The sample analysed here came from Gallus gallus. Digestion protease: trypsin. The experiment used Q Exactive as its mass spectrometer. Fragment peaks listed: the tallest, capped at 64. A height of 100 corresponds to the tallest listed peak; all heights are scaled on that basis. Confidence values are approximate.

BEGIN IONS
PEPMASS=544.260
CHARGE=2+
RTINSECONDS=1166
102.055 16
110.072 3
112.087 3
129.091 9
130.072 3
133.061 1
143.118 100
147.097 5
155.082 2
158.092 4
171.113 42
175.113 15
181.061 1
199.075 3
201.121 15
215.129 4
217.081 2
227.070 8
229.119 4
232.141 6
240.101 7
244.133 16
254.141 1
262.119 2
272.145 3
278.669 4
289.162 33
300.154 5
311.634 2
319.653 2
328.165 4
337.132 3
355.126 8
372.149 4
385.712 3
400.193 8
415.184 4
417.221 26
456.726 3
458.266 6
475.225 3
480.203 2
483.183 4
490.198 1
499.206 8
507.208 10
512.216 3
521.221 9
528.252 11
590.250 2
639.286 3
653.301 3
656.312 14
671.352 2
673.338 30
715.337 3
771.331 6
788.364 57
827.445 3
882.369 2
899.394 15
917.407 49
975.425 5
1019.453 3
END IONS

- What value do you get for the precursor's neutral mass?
  Multiplying (m/z − 1.00728) by 2 gives a neutral mass of 1086.505 Da.

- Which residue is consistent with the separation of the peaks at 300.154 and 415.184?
  That is a gap of 115.030, so it matches aspartate (D) (residue mass 115.027).

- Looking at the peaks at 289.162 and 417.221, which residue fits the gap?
  The difference is 128.059, which corresponds to glutamine (Q), residue mass 128.059.

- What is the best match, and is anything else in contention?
  GLEDQQQGGR
Confidence: 99%

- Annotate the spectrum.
  * 102.055 = Imm-E
* 112.087 = Imm-R-NH3
* 143.118 = a2+
* 158.092 = y1-NH3+
* 171.113 = b2+
* 232.141 = y2+
* 289.162 = y3+
* 300.154 = b3+
* 372.149 = int DQQ
* 400.193 = y4-NH3+
* 415.184 = b4+
* 417.221 = y4+
* 528.252 = y5-NH3+
* 656.312 = y6-NH3+
* 673.338 = y6+
* 771.331 = y7-NH3+
* 788.364 = y7+
* 899.394 = y8-H2O+
* 917.407 = y8+

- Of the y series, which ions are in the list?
  y2, y3, y4, y6, y7 and y8.

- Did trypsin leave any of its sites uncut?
  Zero.

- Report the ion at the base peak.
  m/z 143.118 corresponds to a2+, i.e. the first 2 residues (GL), charge 1+, minus CO.